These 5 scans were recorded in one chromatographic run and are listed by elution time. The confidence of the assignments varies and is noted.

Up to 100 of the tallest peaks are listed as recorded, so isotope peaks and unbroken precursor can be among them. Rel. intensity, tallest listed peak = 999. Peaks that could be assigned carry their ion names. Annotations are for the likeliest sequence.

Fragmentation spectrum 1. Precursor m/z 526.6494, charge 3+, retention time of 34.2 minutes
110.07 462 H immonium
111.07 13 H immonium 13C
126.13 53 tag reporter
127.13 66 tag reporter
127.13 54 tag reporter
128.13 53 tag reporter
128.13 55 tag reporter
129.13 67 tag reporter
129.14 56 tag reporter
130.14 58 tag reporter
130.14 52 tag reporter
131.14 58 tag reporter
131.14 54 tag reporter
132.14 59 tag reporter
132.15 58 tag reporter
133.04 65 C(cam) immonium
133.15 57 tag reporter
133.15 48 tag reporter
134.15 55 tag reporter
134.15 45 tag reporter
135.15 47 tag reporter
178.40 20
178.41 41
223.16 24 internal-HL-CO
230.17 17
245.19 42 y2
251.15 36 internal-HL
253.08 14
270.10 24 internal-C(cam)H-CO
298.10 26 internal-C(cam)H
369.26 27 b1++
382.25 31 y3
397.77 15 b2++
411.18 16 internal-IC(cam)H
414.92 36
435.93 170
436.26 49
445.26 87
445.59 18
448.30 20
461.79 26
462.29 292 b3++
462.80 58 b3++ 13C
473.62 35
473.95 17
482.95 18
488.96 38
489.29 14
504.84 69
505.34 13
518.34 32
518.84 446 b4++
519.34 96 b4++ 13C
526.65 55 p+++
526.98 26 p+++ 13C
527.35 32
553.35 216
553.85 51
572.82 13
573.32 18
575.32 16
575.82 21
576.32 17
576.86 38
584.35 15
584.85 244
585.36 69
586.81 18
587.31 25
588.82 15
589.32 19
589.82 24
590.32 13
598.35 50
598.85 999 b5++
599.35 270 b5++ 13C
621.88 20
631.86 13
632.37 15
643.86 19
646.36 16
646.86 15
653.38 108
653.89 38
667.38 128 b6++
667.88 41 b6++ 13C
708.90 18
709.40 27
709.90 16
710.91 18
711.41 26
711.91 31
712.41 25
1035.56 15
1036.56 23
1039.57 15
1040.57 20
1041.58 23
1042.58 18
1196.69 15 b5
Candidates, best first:
- (tmtpro)-K(tmtpro)GEIC(cam)HLL: 0.98

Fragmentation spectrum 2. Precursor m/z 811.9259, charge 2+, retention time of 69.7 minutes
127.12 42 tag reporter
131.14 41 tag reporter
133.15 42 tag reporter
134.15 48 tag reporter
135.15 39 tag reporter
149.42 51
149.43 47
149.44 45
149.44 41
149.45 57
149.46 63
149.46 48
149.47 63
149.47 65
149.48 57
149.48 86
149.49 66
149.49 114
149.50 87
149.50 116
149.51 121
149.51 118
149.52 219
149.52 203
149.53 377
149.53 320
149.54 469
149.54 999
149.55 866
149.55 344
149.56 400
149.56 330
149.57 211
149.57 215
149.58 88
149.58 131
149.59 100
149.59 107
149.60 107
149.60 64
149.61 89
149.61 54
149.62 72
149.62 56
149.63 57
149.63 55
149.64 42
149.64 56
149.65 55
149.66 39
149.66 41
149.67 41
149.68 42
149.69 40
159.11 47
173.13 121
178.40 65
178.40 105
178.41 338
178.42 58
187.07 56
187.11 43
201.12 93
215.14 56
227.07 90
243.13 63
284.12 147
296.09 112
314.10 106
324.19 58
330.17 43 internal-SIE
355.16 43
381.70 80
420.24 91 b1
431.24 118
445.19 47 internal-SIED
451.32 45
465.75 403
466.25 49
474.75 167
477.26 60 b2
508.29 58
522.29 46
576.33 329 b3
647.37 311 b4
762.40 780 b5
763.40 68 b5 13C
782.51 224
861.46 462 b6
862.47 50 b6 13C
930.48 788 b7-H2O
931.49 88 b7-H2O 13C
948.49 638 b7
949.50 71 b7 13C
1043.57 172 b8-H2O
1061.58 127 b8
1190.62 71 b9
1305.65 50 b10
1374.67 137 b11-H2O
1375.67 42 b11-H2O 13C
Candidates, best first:
- (tmtpro)-DGVADVSIEDSVI: 0.99

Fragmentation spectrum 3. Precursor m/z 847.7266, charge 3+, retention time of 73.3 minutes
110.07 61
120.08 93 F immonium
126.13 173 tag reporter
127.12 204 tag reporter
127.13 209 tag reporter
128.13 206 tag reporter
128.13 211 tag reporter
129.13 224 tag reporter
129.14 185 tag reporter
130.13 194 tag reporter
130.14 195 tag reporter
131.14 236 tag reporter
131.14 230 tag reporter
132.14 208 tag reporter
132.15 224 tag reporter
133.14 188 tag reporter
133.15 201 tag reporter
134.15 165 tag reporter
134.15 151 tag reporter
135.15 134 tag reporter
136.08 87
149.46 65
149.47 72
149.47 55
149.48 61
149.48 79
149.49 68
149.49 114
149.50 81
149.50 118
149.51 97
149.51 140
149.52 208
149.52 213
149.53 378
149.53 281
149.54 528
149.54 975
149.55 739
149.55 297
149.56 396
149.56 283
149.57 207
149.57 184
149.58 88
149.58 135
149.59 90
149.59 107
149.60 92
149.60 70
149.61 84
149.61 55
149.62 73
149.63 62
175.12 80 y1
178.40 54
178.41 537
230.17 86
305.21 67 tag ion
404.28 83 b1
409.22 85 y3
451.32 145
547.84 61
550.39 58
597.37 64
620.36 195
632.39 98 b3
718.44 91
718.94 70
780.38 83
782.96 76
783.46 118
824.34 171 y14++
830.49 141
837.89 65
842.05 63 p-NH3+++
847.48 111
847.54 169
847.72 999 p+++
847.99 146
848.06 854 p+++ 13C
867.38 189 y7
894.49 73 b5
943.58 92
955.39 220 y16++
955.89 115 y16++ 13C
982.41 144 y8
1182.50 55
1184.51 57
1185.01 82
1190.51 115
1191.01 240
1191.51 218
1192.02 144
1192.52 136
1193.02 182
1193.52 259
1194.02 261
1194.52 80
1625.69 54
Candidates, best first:
- (tmtpro)-VIDFDENTALDDAEEESFR with a sodium ion in place of a proton (+21.982 Da); the site is not settled: 0.40

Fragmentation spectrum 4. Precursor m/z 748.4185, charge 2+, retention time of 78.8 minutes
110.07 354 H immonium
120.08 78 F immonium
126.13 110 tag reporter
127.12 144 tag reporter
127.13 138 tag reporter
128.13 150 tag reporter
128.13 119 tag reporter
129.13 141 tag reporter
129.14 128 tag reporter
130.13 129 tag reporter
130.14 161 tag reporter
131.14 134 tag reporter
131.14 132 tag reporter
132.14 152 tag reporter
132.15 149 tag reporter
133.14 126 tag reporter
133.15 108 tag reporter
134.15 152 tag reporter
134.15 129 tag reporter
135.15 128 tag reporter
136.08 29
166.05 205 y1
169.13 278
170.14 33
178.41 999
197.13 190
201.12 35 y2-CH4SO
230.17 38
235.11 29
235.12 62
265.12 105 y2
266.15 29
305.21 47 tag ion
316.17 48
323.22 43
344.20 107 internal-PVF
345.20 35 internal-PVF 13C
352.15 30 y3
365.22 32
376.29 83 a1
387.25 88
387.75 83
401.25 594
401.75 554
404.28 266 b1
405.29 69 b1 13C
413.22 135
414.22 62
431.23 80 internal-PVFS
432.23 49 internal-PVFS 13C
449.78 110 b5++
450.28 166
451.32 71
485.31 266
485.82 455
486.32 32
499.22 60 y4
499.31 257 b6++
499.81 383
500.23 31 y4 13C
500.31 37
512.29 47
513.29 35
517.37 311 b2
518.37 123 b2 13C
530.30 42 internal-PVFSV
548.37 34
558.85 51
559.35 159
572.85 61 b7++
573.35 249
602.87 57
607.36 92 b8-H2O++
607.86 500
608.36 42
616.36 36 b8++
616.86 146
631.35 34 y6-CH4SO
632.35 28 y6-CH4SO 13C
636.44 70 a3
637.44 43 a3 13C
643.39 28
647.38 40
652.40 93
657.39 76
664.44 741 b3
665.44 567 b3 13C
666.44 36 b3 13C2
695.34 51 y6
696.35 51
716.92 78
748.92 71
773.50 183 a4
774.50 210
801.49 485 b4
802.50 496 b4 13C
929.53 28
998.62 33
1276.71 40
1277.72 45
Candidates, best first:
- (tmtpro)-VIFHPVFSVM(ox): 0.99

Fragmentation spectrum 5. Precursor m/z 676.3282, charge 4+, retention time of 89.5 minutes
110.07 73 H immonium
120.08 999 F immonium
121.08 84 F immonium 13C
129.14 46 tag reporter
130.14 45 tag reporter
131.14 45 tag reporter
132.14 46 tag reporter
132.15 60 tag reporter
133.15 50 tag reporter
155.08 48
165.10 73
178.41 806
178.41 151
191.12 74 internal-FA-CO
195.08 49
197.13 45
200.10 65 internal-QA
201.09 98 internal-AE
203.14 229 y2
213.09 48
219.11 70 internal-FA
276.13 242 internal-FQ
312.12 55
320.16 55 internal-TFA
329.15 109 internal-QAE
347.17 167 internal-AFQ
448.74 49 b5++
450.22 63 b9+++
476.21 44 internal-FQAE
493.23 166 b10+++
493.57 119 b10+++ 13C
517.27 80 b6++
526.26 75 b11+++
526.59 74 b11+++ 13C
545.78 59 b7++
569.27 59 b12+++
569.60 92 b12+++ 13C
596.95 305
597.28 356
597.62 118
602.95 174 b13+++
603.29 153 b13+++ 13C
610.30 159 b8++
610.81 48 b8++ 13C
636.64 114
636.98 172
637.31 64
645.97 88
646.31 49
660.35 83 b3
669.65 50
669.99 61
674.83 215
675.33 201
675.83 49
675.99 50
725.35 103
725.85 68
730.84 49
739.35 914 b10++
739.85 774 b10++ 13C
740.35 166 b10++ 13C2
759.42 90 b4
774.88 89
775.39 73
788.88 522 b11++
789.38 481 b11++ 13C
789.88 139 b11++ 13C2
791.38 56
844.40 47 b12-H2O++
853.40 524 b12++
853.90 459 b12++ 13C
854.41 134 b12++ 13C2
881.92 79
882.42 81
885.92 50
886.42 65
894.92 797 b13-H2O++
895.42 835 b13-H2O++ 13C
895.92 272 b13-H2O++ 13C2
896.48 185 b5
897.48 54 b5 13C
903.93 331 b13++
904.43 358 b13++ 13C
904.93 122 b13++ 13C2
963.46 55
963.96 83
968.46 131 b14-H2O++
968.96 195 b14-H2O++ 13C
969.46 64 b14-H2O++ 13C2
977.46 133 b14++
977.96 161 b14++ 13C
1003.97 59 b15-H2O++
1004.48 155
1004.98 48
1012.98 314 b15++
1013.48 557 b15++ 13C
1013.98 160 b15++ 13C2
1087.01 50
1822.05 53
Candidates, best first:
- (tmtpro)-PEEVHHGEEEVETFAFQAEIA: 0.99

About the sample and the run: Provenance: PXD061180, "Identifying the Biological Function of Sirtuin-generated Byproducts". The sample originates from Homo sapiens. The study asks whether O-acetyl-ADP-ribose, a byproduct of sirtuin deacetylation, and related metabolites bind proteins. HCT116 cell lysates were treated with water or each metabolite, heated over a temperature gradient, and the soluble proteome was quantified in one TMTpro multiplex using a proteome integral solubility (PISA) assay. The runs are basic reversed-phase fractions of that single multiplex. Experimental condition: strain: HCT116; material: cell lysate; extract: soluble fraction after 48-58 °C heat gradient; multiplexed treatments: water control, O-acetyl-ADP-ribose, ADP-ribose, nicotinamide, NAD, AMP (1 mM each). The peptides result from digestion with trypsin. Acquisition: HCD on Orbitrap Fusion Lumos.